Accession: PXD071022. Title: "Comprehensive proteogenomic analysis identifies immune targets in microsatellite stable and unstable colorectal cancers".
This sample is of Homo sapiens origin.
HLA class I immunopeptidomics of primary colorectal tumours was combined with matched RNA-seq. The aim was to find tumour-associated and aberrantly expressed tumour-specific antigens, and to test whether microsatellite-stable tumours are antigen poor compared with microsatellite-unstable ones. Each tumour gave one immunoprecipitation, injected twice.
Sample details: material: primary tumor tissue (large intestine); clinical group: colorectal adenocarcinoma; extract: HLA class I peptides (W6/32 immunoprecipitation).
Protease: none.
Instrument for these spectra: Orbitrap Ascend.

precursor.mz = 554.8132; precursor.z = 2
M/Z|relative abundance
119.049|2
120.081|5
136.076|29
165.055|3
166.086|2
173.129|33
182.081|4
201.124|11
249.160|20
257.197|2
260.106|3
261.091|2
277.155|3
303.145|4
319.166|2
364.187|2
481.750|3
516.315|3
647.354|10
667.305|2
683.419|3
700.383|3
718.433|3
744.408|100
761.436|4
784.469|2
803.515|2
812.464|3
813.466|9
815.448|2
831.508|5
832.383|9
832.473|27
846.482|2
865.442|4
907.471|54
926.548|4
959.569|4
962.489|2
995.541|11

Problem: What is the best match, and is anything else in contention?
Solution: IYATRLIQM
Match confidence: very strong

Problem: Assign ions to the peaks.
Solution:
136.076  imm Y
249.160  a2
260.106  y2-H2O
261.091  y2-NH3
277.155  b2
718.433  b6
744.408  y6-NH3
761.436  y6
803.515  a7
815.448  y7-NH3
831.508  b7
832.473  y7
959.569  b8
995.541  y8

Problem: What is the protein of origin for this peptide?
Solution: DNA polymerase delta subunit 2 (POLD2, P49005), residues 53 to 61.

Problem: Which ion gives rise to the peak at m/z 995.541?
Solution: The peak at m/z 995.541 is the ion y8, which here means the last 8 residues (YATRLIQM), charge 1+.

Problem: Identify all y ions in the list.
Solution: y6, y7 and y8.